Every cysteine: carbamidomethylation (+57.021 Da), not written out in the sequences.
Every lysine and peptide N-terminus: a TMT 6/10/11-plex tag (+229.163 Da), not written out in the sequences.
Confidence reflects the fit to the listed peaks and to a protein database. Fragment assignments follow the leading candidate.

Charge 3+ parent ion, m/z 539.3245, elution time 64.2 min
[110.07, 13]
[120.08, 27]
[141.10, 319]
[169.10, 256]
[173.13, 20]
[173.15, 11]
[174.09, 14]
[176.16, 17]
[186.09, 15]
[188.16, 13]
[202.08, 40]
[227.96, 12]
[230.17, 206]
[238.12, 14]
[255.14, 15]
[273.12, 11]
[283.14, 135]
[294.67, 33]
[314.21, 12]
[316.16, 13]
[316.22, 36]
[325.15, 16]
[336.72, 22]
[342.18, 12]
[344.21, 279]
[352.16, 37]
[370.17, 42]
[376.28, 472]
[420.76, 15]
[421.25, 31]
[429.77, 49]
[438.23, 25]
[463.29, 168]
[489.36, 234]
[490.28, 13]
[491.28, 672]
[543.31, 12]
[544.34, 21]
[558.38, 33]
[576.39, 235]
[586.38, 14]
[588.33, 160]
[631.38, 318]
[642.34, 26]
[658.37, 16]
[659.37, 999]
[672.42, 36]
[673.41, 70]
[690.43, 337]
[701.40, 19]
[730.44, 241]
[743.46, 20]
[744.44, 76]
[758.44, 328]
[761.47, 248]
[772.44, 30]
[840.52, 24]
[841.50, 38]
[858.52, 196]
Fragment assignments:
mz,ion
120.08,F immonium
141.10,internal-PA-CO
169.10,internal-PA
174.09,internal-NS-CO
186.09,internal-AN
202.08,internal-NS
230.17,whole tag
273.12,internal-ANS
283.14,internal-PAN
316.16,internal-FPA
316.22,a1
336.72,y4-H2O 2+
344.21,b1
370.17,internal-PANS
376.28,y1
420.76,y6-H2O 2+
421.25,y6-NH3 2+
429.77,y6 2+
463.29,a2
489.36,y2
491.28,b2
558.38,y3-H2O
576.39,y3
588.33,b3
631.38,a4
642.34,b4-NH3
659.37,b4
672.42,y4-H2O
673.41,y4-NH3
690.43,y4
730.44,a5
743.46,y5-H2O
744.44,y5-NH3
758.44,b5
761.47,y5
840.52,y6-H2O
841.50,y6-NH3
858.52,y6
Top candidate: NFPAVPANSLK
Probability: 99%
Bonds covered: 10 of 10
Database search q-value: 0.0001
Stretches of unproven order: none

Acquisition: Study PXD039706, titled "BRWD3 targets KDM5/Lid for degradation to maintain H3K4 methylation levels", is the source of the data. Sample species: Drosophila melanogaster. Recorded for this sample: material: embryos; time: 18-24 h after egg laying; extract: anti-HA immunoprecipitation; mixed conditions: BRWD3-HA IP and Oregon-R control IP, 3 replicates each. The enzyme used for digestion was trypsin. Run on Orbitrap Fusion, fragmented with HCD.